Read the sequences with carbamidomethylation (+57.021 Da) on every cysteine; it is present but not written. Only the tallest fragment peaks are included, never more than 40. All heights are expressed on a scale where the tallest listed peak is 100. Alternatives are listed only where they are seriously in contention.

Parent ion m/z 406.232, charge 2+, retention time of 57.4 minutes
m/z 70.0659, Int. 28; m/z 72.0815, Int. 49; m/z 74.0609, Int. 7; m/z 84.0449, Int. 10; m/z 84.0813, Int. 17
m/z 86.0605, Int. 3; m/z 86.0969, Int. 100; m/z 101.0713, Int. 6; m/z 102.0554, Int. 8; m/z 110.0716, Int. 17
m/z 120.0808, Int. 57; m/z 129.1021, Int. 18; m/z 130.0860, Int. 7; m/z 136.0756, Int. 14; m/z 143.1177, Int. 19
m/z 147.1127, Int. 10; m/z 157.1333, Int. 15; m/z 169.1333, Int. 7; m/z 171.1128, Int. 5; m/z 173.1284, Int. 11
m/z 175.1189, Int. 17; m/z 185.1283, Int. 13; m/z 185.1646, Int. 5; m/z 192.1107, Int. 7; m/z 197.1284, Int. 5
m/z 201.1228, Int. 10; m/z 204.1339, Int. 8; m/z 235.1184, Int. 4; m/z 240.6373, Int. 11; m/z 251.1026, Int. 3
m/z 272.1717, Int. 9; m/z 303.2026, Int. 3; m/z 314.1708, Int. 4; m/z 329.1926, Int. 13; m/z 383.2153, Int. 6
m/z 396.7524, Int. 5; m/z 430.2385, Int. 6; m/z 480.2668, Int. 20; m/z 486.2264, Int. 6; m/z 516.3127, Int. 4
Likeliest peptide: LAFPHAR, 0.90
Chemical formula: C38H58N12O8; Theoretical neutral mass: 810.4501 Da; Intensity explained: 51%; Protein: ATP-dependent Clp protease proteolytic subunit (clpP, Q2PMR0); Position in protein: 116-122; Species: Glycine max; Measured neutral mass: 810.449 Da; Stretches of unproven order: L1-A2, H5-A6
Interpreted peaks: {"y_1": 175.1189, "y_3": 383.2153, "y_4": 480.2668, "y_4 2+": 240.6373, "y_5 2+": 314.1708, "b_2": 185.1283, "a_2": 157.1333, "internal-PH": 235.1184, "imm(P)": 70.0659, "imm(L/I)": 86.0969, "imm(H)": 110.0716, "imm(F)": 120.0808}

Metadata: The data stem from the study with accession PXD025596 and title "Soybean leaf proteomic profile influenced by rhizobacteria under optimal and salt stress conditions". The sample under study is from Glycine max. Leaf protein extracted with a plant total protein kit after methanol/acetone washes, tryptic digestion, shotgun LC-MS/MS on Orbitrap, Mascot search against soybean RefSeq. Sample conditions: material: leaf; setting: growth chamber, vermiculite; time: 28 days after planting. The protein sample was treated with trypsin for digestion. The spectra were recorded on Q Exactive HF.